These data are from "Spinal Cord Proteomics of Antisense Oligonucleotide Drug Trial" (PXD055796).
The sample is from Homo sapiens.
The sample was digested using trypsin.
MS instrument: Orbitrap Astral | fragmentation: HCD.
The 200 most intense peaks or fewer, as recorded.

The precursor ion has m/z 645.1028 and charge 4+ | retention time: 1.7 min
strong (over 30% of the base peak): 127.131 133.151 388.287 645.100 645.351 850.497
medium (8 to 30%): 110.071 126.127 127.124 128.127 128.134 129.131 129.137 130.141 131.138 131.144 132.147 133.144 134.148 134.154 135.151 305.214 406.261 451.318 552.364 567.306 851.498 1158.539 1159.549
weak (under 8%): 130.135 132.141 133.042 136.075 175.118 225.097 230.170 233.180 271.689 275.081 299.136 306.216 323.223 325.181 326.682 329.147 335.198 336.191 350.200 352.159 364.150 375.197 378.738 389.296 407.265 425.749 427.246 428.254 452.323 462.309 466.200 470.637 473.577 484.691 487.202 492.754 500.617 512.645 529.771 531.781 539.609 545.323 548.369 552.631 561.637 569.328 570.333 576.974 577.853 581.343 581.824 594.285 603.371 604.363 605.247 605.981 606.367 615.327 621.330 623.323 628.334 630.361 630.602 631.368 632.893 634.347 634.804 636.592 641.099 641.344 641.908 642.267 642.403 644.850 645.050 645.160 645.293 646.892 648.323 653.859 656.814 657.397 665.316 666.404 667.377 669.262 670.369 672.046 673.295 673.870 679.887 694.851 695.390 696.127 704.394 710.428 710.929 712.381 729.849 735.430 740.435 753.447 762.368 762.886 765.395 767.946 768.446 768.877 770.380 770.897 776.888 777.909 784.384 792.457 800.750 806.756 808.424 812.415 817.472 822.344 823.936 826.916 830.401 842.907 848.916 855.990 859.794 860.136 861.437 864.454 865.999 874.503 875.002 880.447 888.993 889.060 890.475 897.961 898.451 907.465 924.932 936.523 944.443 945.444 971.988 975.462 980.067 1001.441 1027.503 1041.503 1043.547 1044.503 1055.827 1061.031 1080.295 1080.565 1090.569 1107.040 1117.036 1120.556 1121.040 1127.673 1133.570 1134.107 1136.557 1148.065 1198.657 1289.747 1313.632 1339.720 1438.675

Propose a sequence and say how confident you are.
1. (+304.21)-TYTC(+57.02)NVDHK(+304.21)PSNTK(+304.21) (prob. 99%)

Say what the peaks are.
Imm-H at 110.07 | tag reporter at 126.13 | tag reporter at 127.12 | tag reporter at 127.13 | tag reporter at 128.13 | tag reporter at 128.13 | tag reporter at 129.13 | tag reporter at 129.14 | tag reporter at 130.14 | tag reporter at 130.14 | tag reporter at 131.14 | tag reporter at 131.14 | tag reporter at 132.14 | tag reporter at 132.15 | Imm-C(cam) at 133.04 | tag reporter at 133.14 | tag reporter at 133.15 | tag reporter at 134.15 | tag reporter at 134.15 | tag reporter at 135.15 | Imm-Y at 136.08 | int PSN at 299.14 | cleaved tag at 305.21 | cleaved tag isotope at 306.22 | int NVD at 329.15 | int VDH at 352.16 | b1 at 406.26 | b1 isotope at 407.27 | y5++ at 425.75 | y1 at 451.32 | y1 isotope at 452.32 | int NVDH at 466.20 | y9+++ at 545.32 | y2 at 552.36 | b2 at 569.33 | b2 isotope at 570.33 | y6-H2O++ at 632.89 | y6++ at 641.91 | p++++ at 645.10 | p++++ isotope at 645.35 | y3 at 666.40 | b3 at 670.37 | y7++ at 710.43 | y7++ isotope at 710.93 | y4-H2O at 735.43 | y4 at 753.45 | y8++ at 767.95 | y8++ isotope at 768.45 | y9++ at 817.47 | b4 at 830.40 | y5 at 850.50 | y5 isotope at 851.50 | p+++ at 859.79 | p+++ isotope at 860.14 | b9++ at 864.45 | y10-NH3++ at 866.00 | y10++ at 874.50 | y10++ isotope at 875.00 | b5 at 944.44 | b5 isotope at 945.44 | b7 at 1158.54 | b7 isotope at 1159.55

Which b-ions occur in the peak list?
b1, b2, b3, b4, b5, b7 and b9.

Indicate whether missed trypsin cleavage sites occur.
There are none.